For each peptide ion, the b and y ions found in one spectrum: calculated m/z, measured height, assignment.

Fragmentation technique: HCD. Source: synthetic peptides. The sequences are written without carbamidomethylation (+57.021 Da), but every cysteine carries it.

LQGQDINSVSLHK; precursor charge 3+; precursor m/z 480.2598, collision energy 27
147.113[10] <y1>
242.150[47] <b2>
242.648[2] <y4++>
284.172[22] <y2>
292.182[4] <y5++>
299.171[3] <b3>
335.698[8] <y6++>
392.719[13] <y7++>
397.256[7] <y3>
427.230[4] <b4>
449.261[7] <y8++>
484.288[59] <y4>
506.775[11] <y9++>
542.257[43] <b5>
570.804[4] <y10++>
583.356[24] <y5>
599.315[100] <y11++>
655.341[41] <b6>
663.344[15] <y12++>
670.388[48] <y6>
769.384[4] <b7>
784.431[72] <y7>
856.416[3] <b8>
897.515[12] <y8>
1012.542[24] <y9>

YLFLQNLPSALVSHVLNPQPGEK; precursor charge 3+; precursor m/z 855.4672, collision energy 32
147.113[4] <y1>
276.155[3] <y2>
277.155[100] <b2>
333.177[3] <y3>
424.223[49] <b3>
430.230[100] <y4>
537.307[8] <b4>
559.801[4] <y10++>
603.317[4] <y11++>
652.852[3] <y12++>
655.341[41] <y6>
665.366[5] <b5>
709.394[3] <y13++>
744.912[4] <y14++>
769.384[17] <y7>
779.409[4] <b6>
788.428[4] <y15++>
792.433[4] <b14++>
836.954[82] <y16++>
882.468[24] <y8>
892.493[5] <b7>
893.497[18] <y17++>
898.509[2] <b16++>
950.518[20] <y18++>
981.536[11] <y9>
1014.547[11] <y19++>
1071.089[10] <y20++>
1118.595[11] <y10>
1144.624[6] <y21++>
1145.123[8] <b21++>
1147.615[1] <b10>
1205.627[22] <y11>
1260.699[1] <b11>
1304.696[10] <y12>
1417.780[4] <y13>
1488.817[1] <y14>
1575.849[2] <y15>
1672.902[18] <y16>

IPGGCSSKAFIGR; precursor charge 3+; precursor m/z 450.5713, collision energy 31
175.119[9] <y1>
211.144[4] <b2>
232.140[13] <y2>
246.650[1] <y4++>
345.224[17] <y3>
346.216[5] <y6++>
433.248[4] <y8++>
492.293[32] <y4>
513.263[8] <y9++>
541.774[16] <y10++>
563.330[43] <y5>
570.285[96] <y11++>
618.811[100] <y12++>
691.425[8] <y6>
778.457[10] <y7>
865.489[11] <y8>
1025.520[2] <y9>
1082.541[2] <y10>
1139.563[5] <y11>

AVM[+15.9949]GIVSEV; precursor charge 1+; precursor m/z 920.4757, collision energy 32
171.113[10] <b2>
318.148[98] <b3>
334.161[4] <y3>
375.170[100] <b4>
433.229[2] <y4>
488.254[62] <b5>
587.322[13] <b6>
674.354[2] <b7>
750.370[1] <y7>
803.397[1] <b8>

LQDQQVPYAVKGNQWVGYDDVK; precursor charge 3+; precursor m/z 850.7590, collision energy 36
147.113[51] <y1>
242.150[78] <b2>
246.181[73] <y2>
357.177[37] <b3>
361.208[28] <y3>
476.235[27] <y4>
485.235[18] <b4>
613.294[15] <b5>
639.298[18] <y5>
696.320[100] <y6>
704.846[12] <y12++>
712.362[7] <b6>
754.381[6] <y13++>
795.388[46] <y7>
871.431[4] <y15++>
919.957[18] <y16++>
981.468[30] <y8>
1109.526[6] <y9>
1223.569[6] <y10>
1280.591[49] <y11>
1408.686[27] <y12>
1507.754[9] <y13>
1578.791[9] <y14>
1838.907[10] <y16>

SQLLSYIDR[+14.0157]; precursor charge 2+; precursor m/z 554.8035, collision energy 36
189.135[34] <y1>
216.098[100] <b2>
304.162[4] <y2>
329.182[23] <b3>
417.246[6] <y3>
580.309[15] <y4>
667.341[59] <y5>
780.425[51] <y6>
893.509[51] <y7>